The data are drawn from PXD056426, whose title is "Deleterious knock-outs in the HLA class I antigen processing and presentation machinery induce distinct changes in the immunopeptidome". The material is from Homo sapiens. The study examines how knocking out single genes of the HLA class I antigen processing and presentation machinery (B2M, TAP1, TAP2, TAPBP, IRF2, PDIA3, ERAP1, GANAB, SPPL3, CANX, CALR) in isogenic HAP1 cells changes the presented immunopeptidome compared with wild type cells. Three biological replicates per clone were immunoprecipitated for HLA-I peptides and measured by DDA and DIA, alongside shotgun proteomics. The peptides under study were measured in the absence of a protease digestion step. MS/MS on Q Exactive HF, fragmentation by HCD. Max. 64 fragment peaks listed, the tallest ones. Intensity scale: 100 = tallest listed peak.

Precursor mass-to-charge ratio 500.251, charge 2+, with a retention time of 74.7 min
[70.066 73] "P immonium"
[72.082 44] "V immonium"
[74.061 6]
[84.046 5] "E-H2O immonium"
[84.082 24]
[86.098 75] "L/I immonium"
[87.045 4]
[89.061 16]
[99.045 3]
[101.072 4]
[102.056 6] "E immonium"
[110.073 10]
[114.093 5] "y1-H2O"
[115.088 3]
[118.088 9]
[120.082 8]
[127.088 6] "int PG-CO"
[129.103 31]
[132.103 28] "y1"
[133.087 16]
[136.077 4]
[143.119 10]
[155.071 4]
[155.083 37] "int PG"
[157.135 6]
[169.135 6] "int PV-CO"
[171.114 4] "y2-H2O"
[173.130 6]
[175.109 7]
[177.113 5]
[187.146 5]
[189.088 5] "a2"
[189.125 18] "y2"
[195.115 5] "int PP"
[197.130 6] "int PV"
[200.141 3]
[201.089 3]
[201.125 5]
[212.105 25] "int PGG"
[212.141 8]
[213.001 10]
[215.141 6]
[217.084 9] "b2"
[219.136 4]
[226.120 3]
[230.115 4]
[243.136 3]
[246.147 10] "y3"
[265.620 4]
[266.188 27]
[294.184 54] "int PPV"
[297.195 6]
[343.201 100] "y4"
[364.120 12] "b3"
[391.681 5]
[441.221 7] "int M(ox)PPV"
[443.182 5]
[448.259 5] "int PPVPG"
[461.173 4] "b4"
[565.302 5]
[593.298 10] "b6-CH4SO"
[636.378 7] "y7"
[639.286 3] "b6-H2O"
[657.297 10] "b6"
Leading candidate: SEM(ox)PPVPGGL
Match probability: 99%
Modified residues: oxidation on M3 | Molecular formula: C43H70N10O15S | Backbone bonds with an ion: 7 of 9 | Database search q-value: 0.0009 | Observed mass: 998.487 Da | Order not fixed by the main ion series: S1-E2, P5-V6